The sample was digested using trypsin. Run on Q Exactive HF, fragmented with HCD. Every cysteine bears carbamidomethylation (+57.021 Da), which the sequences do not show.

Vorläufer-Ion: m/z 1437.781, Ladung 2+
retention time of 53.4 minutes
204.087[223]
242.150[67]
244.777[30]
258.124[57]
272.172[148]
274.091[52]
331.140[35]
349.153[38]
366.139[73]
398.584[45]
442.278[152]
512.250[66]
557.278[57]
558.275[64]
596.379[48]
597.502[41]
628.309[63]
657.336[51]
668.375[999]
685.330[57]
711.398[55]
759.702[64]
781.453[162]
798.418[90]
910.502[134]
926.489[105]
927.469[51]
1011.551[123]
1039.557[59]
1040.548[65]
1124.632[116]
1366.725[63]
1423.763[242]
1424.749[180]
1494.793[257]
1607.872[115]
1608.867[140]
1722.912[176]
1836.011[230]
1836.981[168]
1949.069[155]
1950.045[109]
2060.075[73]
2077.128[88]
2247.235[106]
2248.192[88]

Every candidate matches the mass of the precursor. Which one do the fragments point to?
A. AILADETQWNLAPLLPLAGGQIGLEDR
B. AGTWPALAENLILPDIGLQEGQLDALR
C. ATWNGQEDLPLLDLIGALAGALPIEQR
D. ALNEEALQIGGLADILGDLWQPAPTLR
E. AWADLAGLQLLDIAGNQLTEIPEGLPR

The answer is E. The matched b and y ions number 0 for A, 0 for B, 0 for C, 4 for D and 22 for E.

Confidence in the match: almost certain, 99%
Peak labels: y6 668.375; y14 1494.793; y13 1423.763; y17 1836.011; y16 1722.912; y7 781.453; y18 1949.069; y4 442.278; y2 272.172; y15 13C 1608.867; y8 910.502; y9 1011.551; y10 1124.632; y15 1607.872; y21 2247.235; b8 798.418; y19 2077.128; internal-LQ 242.150; b6 628.309; y12 1366.725; b10 1039.557; b5 557.278; b7 685.330; b2 258.124; a7 657.336